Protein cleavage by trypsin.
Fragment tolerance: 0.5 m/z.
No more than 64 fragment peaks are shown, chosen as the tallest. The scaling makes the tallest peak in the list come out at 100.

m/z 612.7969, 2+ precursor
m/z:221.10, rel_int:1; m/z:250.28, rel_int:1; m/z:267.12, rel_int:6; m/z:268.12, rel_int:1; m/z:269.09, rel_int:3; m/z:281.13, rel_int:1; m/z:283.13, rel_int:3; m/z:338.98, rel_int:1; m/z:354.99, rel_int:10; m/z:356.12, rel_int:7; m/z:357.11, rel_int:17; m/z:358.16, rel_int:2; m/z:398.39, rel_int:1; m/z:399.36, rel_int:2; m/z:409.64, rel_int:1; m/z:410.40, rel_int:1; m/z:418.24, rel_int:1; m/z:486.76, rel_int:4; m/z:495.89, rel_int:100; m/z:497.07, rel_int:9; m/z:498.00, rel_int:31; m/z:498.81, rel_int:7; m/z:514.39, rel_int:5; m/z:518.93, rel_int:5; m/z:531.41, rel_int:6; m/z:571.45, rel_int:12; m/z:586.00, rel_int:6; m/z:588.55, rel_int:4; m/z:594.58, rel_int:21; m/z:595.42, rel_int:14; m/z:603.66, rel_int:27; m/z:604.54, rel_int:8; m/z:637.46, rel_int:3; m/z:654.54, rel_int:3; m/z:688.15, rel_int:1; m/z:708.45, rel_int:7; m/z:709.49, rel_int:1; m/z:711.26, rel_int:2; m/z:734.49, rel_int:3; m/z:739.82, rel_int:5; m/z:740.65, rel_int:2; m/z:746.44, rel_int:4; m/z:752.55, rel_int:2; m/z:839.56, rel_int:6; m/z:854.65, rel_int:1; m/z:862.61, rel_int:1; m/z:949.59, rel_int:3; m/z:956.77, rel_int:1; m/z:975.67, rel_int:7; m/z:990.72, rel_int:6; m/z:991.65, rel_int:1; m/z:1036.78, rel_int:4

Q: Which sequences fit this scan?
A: {"YAPGQHGPNQR": "high, 99%"}

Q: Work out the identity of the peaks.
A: y9 2+ at 495.89, precursor-H2O 2+ at 603.66, y5 at 571.45, y6 2+ at 354.99, y6 at 708.45, y10 2+ at 531.41, y9 at 990.72, y4 at 514.39, b6 at 654.54, b6-NH3 at 637.46, y6 13C at 709.49, y9 13C at 991.65

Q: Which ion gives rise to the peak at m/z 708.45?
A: The peak at m/z 708.45 belongs to y6, i.e. the last 6 residues (HGPNQR), charge 1+.

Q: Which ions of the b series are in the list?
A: b6.

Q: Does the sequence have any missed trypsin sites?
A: Count: 0.